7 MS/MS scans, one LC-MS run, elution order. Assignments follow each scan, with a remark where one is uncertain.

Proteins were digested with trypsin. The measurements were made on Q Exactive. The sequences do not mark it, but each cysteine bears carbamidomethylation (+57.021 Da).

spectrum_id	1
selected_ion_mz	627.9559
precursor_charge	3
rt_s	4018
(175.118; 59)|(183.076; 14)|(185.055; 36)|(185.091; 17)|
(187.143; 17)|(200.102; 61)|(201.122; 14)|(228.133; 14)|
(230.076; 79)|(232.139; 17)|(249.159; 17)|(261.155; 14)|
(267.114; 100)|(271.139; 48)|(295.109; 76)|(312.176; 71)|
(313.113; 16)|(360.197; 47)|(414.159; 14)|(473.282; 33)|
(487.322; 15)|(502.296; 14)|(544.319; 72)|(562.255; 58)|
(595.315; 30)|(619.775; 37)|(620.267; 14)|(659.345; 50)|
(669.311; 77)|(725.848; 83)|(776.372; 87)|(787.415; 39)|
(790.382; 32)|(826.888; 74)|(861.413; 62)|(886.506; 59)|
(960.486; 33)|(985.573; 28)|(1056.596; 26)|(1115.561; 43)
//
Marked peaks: y1 +R = 175.12, y2 +G = 232.14, y3 +Q = 360.20, y4 +I = 473.28, y5 +A = 544.32, y6 +D = 659.35, y7 +Q = 787.42, y11++ = 562.26, y12++ +D = 619.78, y13++ +V = 669.31, y14++ +L = 725.85, y15++ +T = 776.37, y16++ +T = 826.89, b2 +DN = 230.08, b3-H2O = 313.11, b4-H2O = 414.16
Best match: DNTTLVDGAGEQDAIQGR with a sodium ion in place of a proton (+21.982 Da) (unlocalised), 0.90

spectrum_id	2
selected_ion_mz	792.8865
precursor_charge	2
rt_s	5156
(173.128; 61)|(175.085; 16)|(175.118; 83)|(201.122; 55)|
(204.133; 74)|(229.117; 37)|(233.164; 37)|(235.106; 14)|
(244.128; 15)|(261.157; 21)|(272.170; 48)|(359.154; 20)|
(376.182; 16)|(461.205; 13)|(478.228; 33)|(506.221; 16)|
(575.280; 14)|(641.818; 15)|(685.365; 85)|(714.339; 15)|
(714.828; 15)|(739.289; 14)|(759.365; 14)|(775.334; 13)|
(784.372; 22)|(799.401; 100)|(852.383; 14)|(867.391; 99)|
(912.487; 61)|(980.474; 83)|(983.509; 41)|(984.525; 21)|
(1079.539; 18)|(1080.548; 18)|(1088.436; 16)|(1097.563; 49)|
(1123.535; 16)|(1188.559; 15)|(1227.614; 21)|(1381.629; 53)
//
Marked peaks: none made
Best match: no peptide assigned

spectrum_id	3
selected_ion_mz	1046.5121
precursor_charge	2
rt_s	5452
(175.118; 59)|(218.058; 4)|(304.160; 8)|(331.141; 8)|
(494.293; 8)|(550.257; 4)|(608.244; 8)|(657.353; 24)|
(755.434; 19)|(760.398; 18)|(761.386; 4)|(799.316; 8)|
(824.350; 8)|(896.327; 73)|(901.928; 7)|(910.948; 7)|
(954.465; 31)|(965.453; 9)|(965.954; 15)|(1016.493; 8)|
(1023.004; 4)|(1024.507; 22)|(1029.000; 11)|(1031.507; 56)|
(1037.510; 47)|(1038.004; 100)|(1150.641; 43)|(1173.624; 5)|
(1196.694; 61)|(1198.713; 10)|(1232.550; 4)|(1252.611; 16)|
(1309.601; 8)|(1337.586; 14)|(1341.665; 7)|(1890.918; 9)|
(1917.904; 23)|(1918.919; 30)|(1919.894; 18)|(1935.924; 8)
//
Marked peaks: y1 +R = 175.12, y2 +E = 304.16, y7 = 755.43, y11 = 1196.69, y17++ = 910.95, y18++ +S = 954.47, b9 = 896.33, b13 = 1337.59, b19 = 1917.90, y18-NH3 = 1890.92, p-H2O++ = 1037.51, p-NH3++ = 1038.00, b19 M+1 = 1918.92
Best match: SPSTGNSQDLNTIPIAAVER plus a sodium ion in place of a proton (+21.982 Da), site not determined, 0.40

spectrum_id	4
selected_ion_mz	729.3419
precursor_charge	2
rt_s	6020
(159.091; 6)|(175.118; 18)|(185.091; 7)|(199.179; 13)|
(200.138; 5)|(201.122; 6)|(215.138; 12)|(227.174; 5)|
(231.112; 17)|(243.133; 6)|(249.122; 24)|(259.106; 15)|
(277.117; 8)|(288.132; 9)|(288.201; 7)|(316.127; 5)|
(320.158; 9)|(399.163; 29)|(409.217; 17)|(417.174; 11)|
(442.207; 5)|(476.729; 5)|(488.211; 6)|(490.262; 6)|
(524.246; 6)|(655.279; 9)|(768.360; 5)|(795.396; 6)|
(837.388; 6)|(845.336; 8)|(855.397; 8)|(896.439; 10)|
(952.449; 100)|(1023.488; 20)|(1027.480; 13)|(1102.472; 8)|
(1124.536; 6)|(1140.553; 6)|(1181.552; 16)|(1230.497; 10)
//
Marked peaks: y1 +R = 175.12, y2 +I = 288.20, y6 = 837.39, y8 +RM = 1124.54, b3 +FWR = 490.26, imm(W) = 159.09
Best match: FWRMPECYIR, 0.80

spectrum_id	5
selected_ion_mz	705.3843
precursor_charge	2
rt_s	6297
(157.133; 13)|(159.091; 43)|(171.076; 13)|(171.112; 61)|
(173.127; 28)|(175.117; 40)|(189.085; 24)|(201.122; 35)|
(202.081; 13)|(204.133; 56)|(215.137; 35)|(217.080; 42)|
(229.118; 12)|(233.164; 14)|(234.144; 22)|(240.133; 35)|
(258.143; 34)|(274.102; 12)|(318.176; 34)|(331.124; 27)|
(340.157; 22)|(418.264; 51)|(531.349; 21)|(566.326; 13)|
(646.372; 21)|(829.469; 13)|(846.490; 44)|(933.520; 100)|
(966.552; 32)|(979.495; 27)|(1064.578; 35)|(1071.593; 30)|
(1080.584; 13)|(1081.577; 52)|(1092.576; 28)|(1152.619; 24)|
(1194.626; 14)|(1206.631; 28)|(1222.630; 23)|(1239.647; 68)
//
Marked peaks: none made
Best match: unidentified

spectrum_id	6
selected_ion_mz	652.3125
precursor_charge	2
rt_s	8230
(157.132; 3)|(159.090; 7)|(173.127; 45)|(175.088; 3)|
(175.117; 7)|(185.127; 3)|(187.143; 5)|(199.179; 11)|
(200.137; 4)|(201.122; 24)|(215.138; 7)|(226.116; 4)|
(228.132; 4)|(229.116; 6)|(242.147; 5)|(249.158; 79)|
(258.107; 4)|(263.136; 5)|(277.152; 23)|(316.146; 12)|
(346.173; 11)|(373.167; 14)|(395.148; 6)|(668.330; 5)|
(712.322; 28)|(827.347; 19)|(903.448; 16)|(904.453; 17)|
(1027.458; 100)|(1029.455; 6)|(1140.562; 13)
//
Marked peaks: y3 +PQE[Cation:Na] = 395.15, y6 +GFL = 712.32, y7 +D = 827.35, y9 +SI = 1027.46, b2 +YL = 277.15, b3-H2O = 346.17, a2 = 249.16, internal LS-CO = 173.13, internal LS = 201.12, internal PQ = 226.12, internal ID = 229.12, internal SID = 316.15, internal SIDG = 373.17
Best match: YLSIDGFLPQE with a sodium ion in place of a proton (+21.982 Da) (unlocalised), 0.90

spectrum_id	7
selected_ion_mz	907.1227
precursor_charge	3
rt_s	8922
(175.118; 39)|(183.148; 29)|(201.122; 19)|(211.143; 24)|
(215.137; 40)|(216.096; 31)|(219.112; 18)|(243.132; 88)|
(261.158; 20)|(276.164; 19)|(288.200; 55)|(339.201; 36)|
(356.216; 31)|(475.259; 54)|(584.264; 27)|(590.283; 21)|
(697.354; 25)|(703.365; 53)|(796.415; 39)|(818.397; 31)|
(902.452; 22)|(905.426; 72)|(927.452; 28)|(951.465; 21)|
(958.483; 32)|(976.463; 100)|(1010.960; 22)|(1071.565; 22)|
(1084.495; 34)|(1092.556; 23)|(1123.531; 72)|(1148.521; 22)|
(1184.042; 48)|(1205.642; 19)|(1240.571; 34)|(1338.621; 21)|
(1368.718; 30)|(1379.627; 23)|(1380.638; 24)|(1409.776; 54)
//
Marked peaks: y4++ = 276.16, y8 = 951.47, y13 = 1379.63, b6 = 584.26, b7 +I = 697.35, b8 +V = 796.42, b9 +M = 927.45, y13 M+1 = 1380.64
Best match: DPATQAIVMIGEIGGNAEEEAAQYIK via the M+1 peak, 0.80